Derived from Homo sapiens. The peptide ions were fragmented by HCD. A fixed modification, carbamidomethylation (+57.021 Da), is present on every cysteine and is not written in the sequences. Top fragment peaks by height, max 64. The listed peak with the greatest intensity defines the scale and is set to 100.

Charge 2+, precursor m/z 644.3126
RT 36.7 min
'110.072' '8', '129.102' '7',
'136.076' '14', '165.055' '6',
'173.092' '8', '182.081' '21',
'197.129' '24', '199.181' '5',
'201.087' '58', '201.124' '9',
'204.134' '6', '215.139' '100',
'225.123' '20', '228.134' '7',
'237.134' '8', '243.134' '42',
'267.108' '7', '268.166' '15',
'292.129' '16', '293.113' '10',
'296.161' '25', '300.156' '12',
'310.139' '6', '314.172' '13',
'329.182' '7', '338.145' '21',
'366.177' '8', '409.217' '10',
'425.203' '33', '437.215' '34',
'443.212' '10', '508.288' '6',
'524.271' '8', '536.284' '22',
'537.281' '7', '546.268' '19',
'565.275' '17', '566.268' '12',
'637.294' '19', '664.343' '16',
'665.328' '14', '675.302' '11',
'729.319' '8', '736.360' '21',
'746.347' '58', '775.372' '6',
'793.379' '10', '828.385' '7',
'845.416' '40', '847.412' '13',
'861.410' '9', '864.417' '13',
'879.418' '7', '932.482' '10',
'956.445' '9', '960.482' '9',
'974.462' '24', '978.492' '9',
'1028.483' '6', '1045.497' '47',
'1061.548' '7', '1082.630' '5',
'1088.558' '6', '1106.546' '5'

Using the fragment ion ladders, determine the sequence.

The precursor at m/z 644.3126, charge 2+, has a neutral mass of 1286.611 Da.

y series (read from the C-terminus; start 19.018, water plus a proton):
y1 182.081: +163.063 = Y
y2 310.139: +128.058 = Q
y4 546.268: +236.129 = a gap that may be H + V (this step gives no order)
y5 675.302: +129.034 = E
y6 746.347: +71.045 = A
y7 845.416: +99.069 = V
y8 974.462: +129.046 = E
y9 1045.497: +71.035 = A
Last y -> MH+ (whole peptide): 242.12 = a gap that may be E + L/I, or K + N, or N + Q (this step gives no order)

The b series goes from the N-terminus, and its starting value is a proton (1.007):
b2 243.134: +242.127 = a gap that may be E + L/I, or K + N (this step gives no order)
b3 314.172: +71.038 = A
b4 443.212: +129.040 = E
b? 879.418: +436.206 = a stretch of undetermined residues
b? 978.492: +99.074 = V
b? 1106.546: +128.054 = Q
From the last b ion to the whole peptide (MH+ - H2O): 163.06 = Y

Joining the ladders at b 879.418 and y 546.268: 137.06 = H

So far the sequence reads <242.127>AEVAEHVQY, with masses in place of the unread parts.

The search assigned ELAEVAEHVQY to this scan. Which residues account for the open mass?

Gap 242.127 -> EL (242.127)
Peptide mass: 1286.614 Da (calculated).

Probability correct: 0.99
Matched peaks: 110.072 Imm-H | 136.076 Imm-Y | 173.092 int. AE-CO | 182.081 y1 | 201.087 int. AE | 215.139 a2 | 225.123 b2-H2O | 228.134 int. VQ | 237.134 int. HV | 243.134 b2 | 267.108 int. EH | 292.129 y2-H2O | 293.113 y2-NH3 | 296.161 b3-H2O | 300.156 int. AEV | 310.139 y2 | 314.172 b3 | 338.145 int. AEH | 366.177 int. EHV | 425.203 b4-H2O | 437.215 int. VAEH | 443.212 b4 | 524.271 b5-H2O | 546.268 y4 | 675.302 y5 | 729.319 y6-NH3 | 746.347 y6 | 828.385 y7-NH3 | 845.416 y7 | 861.410 b8-H2O | 879.418 b8 | 956.445 y8-H2O | 960.482 b9-H2O | 974.462 y8 | 978.492 b9 | 1045.497 y9 | 1106.546 b10